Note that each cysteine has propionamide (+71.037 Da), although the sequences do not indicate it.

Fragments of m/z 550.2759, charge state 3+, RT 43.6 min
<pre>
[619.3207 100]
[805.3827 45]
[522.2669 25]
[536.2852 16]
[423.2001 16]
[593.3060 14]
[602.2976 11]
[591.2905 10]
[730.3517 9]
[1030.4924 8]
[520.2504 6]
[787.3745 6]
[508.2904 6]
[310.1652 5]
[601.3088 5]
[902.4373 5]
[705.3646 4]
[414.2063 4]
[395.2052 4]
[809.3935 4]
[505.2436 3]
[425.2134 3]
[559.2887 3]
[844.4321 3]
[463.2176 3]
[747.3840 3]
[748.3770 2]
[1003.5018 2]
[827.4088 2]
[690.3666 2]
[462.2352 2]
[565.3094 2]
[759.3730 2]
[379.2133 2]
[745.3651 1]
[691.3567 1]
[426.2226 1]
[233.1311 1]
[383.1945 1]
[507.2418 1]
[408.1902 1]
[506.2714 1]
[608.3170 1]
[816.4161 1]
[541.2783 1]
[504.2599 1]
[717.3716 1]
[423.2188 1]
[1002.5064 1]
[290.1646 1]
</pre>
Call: unknown

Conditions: The sample was taken from Homo sapiens. Conditions of this sample: material: cerebral cortex; clinical group: Alzheimer disease; extract: sarkosyl-insoluble fraction. The protease here was trypsin. The experiment used timsTOF Pro as its mass spectrometer.